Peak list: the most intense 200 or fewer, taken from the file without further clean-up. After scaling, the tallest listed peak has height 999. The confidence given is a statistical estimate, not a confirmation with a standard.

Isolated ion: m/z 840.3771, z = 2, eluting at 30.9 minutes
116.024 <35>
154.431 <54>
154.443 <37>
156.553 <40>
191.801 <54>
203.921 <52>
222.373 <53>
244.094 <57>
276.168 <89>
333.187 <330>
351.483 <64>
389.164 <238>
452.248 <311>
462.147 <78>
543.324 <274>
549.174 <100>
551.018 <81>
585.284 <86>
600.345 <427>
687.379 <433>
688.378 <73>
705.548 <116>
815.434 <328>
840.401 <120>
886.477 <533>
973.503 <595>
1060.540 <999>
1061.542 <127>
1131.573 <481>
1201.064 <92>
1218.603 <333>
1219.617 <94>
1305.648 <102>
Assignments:
- y(2), 276.17
- y(3), 333.19
- b(5), 462.15
- y(5), 543.32
- b(6), 549.17
- y(6), 600.35
- y(7), 687.38
- y(7) 13C, 688.38
- y(8), 815.43
- y(9), 886.48
- y(10), 973.50
- y(11), 1060.54
- y(11) 13C, 1061.54
- y(12), 1131.57
- y(13), 1218.60
- y(14), 1305.65
Proposed sequence: GDSDSSASSAQSGPLGTR (confidence 99%)
Modifications: none
Molecular formula: C64H106N22O31
Calculated mass: 1678.7394 Da
Precursor mass error: +0.1 ppm
Cleavages seen: 12 of 17

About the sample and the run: Taxon: Homo sapiens. MS/MS fragmentation: HCD.